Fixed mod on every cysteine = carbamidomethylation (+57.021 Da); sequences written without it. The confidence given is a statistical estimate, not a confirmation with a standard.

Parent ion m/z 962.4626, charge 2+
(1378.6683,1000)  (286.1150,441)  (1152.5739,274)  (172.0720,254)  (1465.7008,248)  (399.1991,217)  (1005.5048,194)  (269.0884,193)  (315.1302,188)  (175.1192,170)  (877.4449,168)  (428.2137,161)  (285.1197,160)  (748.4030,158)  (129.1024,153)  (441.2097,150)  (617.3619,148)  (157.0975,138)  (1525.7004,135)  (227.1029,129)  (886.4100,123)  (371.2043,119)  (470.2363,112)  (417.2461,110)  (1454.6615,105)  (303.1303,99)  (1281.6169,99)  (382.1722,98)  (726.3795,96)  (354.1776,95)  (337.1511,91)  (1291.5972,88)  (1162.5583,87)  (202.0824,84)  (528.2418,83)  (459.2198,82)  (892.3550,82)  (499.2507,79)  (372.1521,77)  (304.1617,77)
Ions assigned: 129.10 a1 | 157.10 b1 | 175.12 y1 | 202.08 internal SN | 227.10 internal PE | 285.12 internal SNT-18 | 303.13 internal SNT | 304.16 y2 | 417.25 y3 | 441.21 b4-18 | 459.22 b4 | 528.24 b5-18 | 617.36 y5 | 748.40 y6 | 877.44 y7 | 1005.50 y8 | 1152.57 y9 | 1281.62 y10 | 1378.67 y11 | 1465.70 y12
Candidate: (carb)-LSNTSPEFQEMSLLER (99%)
PTMs: carbamylation on the N-terminus
Calculated monoisotopic mass: 1922.9044 Da
Protein: Phosphatidylinositol-3-phosphatase SAC1 (SACM1L, Q9NTJ5)
Protein positions: 146-161
Protein's organism: Homo sapiens

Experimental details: The analysed material came from Homo sapiens. Recorded for this sample: clinical group: histologically normal; time: adult; material: monocytes; extract: basic reversed-phase peptide fractionation; method: basic reversed-phase fractionation, LTQ Orbitrap Elite; fraction: 08. Proteins were proteolysed with trypsin. Peptide fragmentation: HCD.